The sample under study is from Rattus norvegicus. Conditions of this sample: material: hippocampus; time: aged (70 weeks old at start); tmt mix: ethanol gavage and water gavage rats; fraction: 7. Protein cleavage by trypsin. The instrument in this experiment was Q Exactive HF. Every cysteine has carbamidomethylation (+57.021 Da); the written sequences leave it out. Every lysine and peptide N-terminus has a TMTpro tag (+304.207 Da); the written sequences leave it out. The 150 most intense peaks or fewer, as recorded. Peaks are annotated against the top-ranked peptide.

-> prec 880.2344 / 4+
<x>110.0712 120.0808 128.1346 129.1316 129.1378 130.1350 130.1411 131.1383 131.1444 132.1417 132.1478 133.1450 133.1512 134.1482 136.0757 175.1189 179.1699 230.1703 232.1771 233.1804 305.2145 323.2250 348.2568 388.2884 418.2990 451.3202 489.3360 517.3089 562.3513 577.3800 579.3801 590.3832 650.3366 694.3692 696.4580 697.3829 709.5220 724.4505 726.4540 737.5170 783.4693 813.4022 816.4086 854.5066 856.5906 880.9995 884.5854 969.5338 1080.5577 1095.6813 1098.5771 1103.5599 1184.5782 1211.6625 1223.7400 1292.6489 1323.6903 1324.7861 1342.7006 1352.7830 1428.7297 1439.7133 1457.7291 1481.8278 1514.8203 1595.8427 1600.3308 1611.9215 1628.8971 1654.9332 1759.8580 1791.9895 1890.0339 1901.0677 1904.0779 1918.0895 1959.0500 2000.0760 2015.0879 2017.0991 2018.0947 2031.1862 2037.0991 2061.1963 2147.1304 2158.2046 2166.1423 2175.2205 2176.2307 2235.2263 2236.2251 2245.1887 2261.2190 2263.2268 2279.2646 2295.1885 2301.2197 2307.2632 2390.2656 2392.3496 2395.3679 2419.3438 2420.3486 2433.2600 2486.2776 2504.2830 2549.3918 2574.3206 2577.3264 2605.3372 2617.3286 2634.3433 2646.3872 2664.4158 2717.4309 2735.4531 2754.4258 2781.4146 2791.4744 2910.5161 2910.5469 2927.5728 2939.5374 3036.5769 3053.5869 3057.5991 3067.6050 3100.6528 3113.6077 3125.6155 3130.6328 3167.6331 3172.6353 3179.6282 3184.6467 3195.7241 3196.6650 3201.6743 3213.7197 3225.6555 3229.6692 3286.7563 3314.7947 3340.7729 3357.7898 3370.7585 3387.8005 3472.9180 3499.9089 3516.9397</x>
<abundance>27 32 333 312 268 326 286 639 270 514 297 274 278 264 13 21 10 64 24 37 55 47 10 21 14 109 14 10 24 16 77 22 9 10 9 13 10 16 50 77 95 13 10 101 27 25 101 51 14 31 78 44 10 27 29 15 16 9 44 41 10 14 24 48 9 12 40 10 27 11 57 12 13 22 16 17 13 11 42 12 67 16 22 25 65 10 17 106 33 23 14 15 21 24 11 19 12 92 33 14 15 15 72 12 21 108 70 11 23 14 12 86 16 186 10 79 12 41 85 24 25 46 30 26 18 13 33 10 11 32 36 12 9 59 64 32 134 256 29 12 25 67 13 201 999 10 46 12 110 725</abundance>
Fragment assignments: 451.3202 [y(1) +K], 579.3801 [y(2) +Q], 726.4540 [y(3) +F], 783.4693 [y(4) +G], 854.5066 [y(5) +A], 969.5338 [y(6) +D], 1098.5771 [y(7) +E], 1211.6625 [y(8) +I], 1342.7006 [y(9) +M], 1457.7291 [y(10) +D], 1890.0339 [y(11) +K], 2037.0991 [y(12) +F], 2166.1423 [y(13) +E], 2295.1885 [y(14) +E], 2634.3433 [y(17) +PNQ], 2781.4146 [y(18) +F], 737.5170 [b(1) +K], 884.5854 [b(2) +F], 1095.6813 [b(4) +PN], 1223.7400 [b(5) +Q], 1352.7830 [b(6) +E], 1481.8278 [b(7) +E], 1628.8971 [b(8) +F], 2061.1963 [b(9) +K], 2307.2632 [b(11) +DM], 2420.3486 [b(12) +I], 2549.3918 [b(13) +E], 2664.4158 [b(14) +D], 2735.4531 [b(15) +A], 2939.5374 [b(17) +GF], 3067.6050 [b(18) +Q], 562.3513 [y(2)-NH3], 1080.5577 [y(7)-H2O], 1439.7133 [y(10)-H2O], 2617.3286 [y(17)-NH3], 2158.2046 [b(10)-H2O], 2646.3872 [b(14)-H2O], 2717.4309 [b(15)-H2O], 709.5220 [a(1)], 856.5906 [a(2)], 1324.7861 [a(6)], 2279.2646 [a(11)], 2392.3496 [a(12)], 120.0808 [F immonium], 305.2145 [whole tag], 128.1346 [reporter], 129.1316 [reporter], 129.1378 [reporter], 130.1350 [reporter], 130.1411 [reporter], 131.1383 [reporter], 131.1444 [reporter], 132.1417 [reporter], 132.1478 [reporter], 133.1450 [reporter], 133.1512 [reporter], 134.1482 [reporter]
Possible peptides:
1. KFPNQEEFKDMIEDAGFQK (very strong)
Monoisotopic mass: 3516.9069 Da | Mass error: +0.4 ppm | Intensity explained: 57% | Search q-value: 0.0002 | From protein: 2-methoxy-6-polyprenyl-1,4-benzoquinol methylase, mitochondrial (Coq5, Q4G064) | Organism: Rattus norvegicus | Neutral mass: 3516.908 Da | Order not fixed by the main ion series: P3-N4